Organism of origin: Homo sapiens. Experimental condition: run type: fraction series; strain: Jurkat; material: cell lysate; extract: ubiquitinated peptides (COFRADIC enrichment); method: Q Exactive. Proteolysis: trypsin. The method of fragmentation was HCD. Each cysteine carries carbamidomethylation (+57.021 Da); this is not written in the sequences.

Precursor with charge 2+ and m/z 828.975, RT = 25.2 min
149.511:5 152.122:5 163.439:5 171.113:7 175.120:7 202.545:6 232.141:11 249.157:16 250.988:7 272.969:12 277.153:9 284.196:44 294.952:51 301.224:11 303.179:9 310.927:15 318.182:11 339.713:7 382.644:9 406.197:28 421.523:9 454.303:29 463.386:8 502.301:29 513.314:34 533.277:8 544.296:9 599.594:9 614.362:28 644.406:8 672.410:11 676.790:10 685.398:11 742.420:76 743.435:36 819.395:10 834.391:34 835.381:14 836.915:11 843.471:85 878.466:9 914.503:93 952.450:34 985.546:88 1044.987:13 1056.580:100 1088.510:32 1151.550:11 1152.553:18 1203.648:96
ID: AVLK(ac)FAAATGATPIAGR (uncertain); else (ac)-AVLKFAAATGATPIAGR (uncertain)
Positional isomers that this scan does not fully resolve.
Assigned peaks for the leading candidate:
149.511 5 unknown
152.122 5 unknown
163.439 5 unknown
171.113 7 b2
175.120 7 y1
202.545 6 unknown
232.141 11 y2
249.157 16 unknown
250.988 7 unknown
272.969 12 unknown
277.153 9 unknown
284.196 44 b3
294.952 51 unknown
301.224 11 unknown
303.179 9 y3
310.927 15 unknown
318.182 11 K(ac)F internal
339.713 7 unknown
382.644 9 unknown
406.197 28 unknown
421.523 9 unknown
454.303 29 b4
463.386 8 unknown
502.301 29 LK(ac)FA internal
513.314 34 y5
533.277 8 unknown
544.296 9 unknown
599.594 9 unknown
614.362 28 y6
644.406 8 unknown
672.410 11 b6
676.790 10 unknown
685.398 11 y7
742.420 76 y8
743.435 36 b7
819.395 10 unknown
834.391 34 unknown
835.381 14 unknown
836.915 11 unknown
843.471 85 y9
878.466 9 unknown
914.503 93 y10
952.450 34 unknown
985.546 88 y11
1044.987 13 unknown
1056.580 100 y12
1088.510 32 unknown
1151.550 11 unknown
1152.553 18 unknown
1203.648 96 y13